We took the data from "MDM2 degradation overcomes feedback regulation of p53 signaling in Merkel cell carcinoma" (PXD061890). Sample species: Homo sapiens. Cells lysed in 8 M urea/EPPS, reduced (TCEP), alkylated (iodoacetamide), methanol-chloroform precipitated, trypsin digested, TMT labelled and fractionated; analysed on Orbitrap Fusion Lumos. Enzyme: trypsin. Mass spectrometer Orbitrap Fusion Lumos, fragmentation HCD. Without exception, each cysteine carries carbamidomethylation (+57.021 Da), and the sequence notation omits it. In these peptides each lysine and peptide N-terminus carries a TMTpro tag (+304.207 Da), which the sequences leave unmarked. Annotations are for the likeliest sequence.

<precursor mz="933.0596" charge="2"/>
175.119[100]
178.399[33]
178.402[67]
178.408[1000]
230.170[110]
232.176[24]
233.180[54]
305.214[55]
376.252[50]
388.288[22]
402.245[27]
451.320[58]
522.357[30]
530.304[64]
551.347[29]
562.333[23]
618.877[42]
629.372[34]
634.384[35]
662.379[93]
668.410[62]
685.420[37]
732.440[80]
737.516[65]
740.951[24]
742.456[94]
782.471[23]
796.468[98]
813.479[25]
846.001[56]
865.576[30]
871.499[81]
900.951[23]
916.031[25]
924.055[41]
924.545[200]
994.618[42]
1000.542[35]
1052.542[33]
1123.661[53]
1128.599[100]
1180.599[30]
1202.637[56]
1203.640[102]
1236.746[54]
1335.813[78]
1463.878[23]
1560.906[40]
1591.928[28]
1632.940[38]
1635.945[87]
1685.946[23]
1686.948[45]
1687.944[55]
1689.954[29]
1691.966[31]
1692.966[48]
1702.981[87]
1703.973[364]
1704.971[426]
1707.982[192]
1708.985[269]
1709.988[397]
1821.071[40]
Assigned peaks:
  175.119 y1
  402.245 y3
  530.304 y4
  629.372 y5
  742.456 y6
  871.499 y7
  1000.542 y8
  1128.599 y9
  737.516 b1
  865.576 b2
  994.618 b3
  1123.661 b4
  1236.746 b5
  618.877 b5^2+
  1335.813 b6
  668.410 b6^2+
  1463.878 b7
  732.440 b7^2+
  1591.928 b8
  796.468 b8^2+
  846.001 b9^2+
  924.055 p-18^2+
  924.545 p-17^2+
  305.214 intact tag
Sequence: KQEELVQQVR
Posterior probability: 99%
Modified residues: only the fixed ones
Elemental formula: C69[13C]14H143N19[15N]4O24
Calculated mass: 1864.1027 Da
Mass error: +1.0 ppm
Bond coverage: 9 of 9
Protein: Methyl-CpG-binding domain protein 3 (MBD3, O95983)
Organism: Homo sapiens
Observed mass: 1864.105 Da
Residues whose order the peaks leave open: none